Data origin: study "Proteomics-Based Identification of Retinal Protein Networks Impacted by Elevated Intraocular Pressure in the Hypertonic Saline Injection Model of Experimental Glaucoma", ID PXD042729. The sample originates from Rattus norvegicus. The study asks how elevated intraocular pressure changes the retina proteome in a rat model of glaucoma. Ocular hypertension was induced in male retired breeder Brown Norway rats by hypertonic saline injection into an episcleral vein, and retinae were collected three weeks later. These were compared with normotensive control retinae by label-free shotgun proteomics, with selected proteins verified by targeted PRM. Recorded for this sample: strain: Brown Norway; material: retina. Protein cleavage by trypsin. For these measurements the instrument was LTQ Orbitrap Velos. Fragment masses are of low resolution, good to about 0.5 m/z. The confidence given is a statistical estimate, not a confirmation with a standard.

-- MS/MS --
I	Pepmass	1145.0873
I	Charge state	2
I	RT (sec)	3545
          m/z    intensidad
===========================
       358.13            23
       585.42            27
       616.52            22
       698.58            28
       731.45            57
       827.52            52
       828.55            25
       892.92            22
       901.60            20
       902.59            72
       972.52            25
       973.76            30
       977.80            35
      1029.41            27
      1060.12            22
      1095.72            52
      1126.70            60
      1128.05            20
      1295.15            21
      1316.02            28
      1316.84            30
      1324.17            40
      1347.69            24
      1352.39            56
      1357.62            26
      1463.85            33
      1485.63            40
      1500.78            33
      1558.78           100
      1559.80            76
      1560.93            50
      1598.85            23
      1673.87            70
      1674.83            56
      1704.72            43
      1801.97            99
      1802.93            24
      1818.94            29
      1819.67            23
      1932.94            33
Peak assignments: 358.13 (y3) | 585.42 (y5) | 698.58 (y6) | 827.52 (y7) | 1126.70 (y9) | 1558.78 (y13) | 1673.87 (y14) | 1801.97 (y15) | 901.60 (y15^2) | 1060.12 (y18^2) | 616.52 (b6) | 731.45 (b7) | 972.52 (a10) | 1559.80 (y13 isotope) | 1674.83 (y14 isotope) | 1802.93 (y15 isotope)
Possible sequences:
- GLAFVQDPDGYWIEILNPNK, 0.99
Mods: none
Elemental formula: C107H157N25O31
Monoisotopic mass: 2288.1477 Da
Error: +5.4 ppm
Intensity explained: 48%
Backbone bonds with an ion: 9 of 19
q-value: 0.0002
Protein match: Lactoylglutathione lyase (Glo1, Q6P7Q4)
Location: 160-179
Order taken from the database: G1-L2, A3-V5, P8-Y11, W12-I13, L16-N17, P18-K20